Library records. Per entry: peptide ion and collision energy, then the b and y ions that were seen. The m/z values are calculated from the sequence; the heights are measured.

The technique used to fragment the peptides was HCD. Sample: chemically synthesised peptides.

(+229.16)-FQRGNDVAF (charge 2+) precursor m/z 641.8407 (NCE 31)
166.086;6.6 <y1>
237.123;4.9 <y2>
377.239;1.6 <b1>
416.735;1.6 <b5(2+)>
474.248;100.0 <b6(2+)>
505.297;3.3 <b2>
523.783;21.3 <b7(2+)>
559.301;24.6 <b8(2+)>
906.443;3.3 <y8>
947.490;8.2 <b6>
1046.558;4.9 <b7>
1117.595;3.3 <b8>

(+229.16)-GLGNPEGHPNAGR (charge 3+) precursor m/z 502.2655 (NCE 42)
175.119;33.0 <y1>
287.192;9.0 <b1>
303.178;10.0 <y3>
400.276;10.0 <b2>
417.220;11.0 <y4>
457.297;22.0 <b3>
467.728;3.0 <y9(2+)>
514.273;100.0 <y5>
571.340;86.0 <b4>
651.332;5.0 <y6>
708.354;26.0 <y7>
797.435;15.0 <b6>
837.396;9.0 <y8>
854.457;16.0 <b7>
934.449;5.0 <y9>

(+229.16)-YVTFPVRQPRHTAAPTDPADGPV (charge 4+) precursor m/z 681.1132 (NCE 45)
215.139;100.0 <y2>
272.160;13.0 <y3>
393.234;17.0 <b1>
491.956;1.0 <b10(3+)>
492.302;15.0 <b2>
546.824;8.0 <b7(2+)>
571.325;4.0 <b12(3+)>
593.350;18.0 <b3>
595.004;7.0 <b13(3+)>
610.853;3.0 <b8(2+)>
618.683;12.0 <b14(3+)>
651.034;3.0 <b15(3+)>
684.716;6.0 <b16(3+)>
723.059;45.0 <b17(3+)>
737.430;2.0 <b10(2+)>
740.418;16.0 <b4>
817.431;2.0 <b20(3+)>
856.483;2.0 <b12(2+)>
892.002;3.0 <b13(2+)>
927.520;2.0 <b14(2+)>
936.539;3.0 <b6>
1026.571;2.0 <b16(2+)>
1084.084;4.0 <b17(2+)>
1092.640;2.0 <b7>

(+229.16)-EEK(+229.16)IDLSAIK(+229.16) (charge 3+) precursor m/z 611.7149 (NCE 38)
359.213;7.0 <b1>
376.276;26.0 <y1>
423.260;9.0 <b3(2+)>
479.802;4.0 <b4(2+)>
488.255;5.0 <b2>
489.360;13.0 <y2>
537.316;100.0 <b5(2+)>
560.397;9.0 <y3>
593.858;9.0 <b6(2+)>
637.374;14.0 <b7(2+)>
647.429;12.0 <y4>
672.892;17.0 <b8(2+)>
729.434;8.0 <b9(2+)>
737.966;6.0 <y9(2+)>
760.513;27.0 <y5>
845.513;2.0 <b3>
875.540;5.0 <y6>
988.624;2.0 <y7>
1073.624;2.0 <b5>
1186.708;1.0 <b6>